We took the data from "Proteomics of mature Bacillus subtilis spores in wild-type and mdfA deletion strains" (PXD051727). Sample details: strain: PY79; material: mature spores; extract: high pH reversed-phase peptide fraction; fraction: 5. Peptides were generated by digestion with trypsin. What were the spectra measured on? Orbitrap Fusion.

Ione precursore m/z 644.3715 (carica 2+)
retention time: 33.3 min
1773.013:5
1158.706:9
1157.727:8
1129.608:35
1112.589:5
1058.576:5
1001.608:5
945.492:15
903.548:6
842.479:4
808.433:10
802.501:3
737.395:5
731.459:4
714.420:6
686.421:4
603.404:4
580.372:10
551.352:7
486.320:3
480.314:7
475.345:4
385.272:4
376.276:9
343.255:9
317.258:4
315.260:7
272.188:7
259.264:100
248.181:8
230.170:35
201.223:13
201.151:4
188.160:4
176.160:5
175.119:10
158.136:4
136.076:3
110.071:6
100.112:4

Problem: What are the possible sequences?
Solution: (tmt)-LHAYQTGLR
Est. probability: 99%

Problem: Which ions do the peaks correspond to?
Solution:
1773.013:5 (n/a)
1158.706:9 (n/a)
1157.727:8 (n/a)
1129.608:35 (n/a)
1112.589:5 (n/a)
1058.576:5 (n/a)
1001.608:5 (n/a)
945.492:15 (y8)
903.548:6 (n/a)
842.479:4 (b5)
808.433:10 (y7)
802.501:3 (n/a)
737.395:5 (y6)
731.459:4 (n/a)
714.420:6 (b4)
686.421:4 (a4)
603.404:4 (n/a)
580.372:10 (n/a)
551.352:7 (b3)
486.320:3 (n/a)
480.314:7 (b2)
475.345:4 (n/a)
385.272:4 (n/a)
376.276:9 (n/a)
343.255:9 (b1)
317.258:4 (n/a)
315.260:7 (a1)
272.188:7 (n/a)
259.264:100 (n/a)
248.181:8 (n/a)
230.170:35 (intact tag)
201.223:13 (n/a)
201.151:4 (n/a)
188.160:4 (n/a)
176.160:5 (n/a)
175.119:10 (y1)
158.136:4 (n/a)
136.076:3 (Y immonium)
110.071:6 (H immonium)
100.112:4 (n/a)

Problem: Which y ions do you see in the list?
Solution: y1, y6, y7 and y8.

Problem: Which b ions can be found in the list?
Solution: b1, b2, b3, b4 and b5.

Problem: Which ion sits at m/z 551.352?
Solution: That peak, m/z 551.352, is b3: the first 3 residues (LHA), charge 1+.

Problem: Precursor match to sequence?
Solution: The deviation from the calculated m/z of 644.3722 is -1.1 ppm.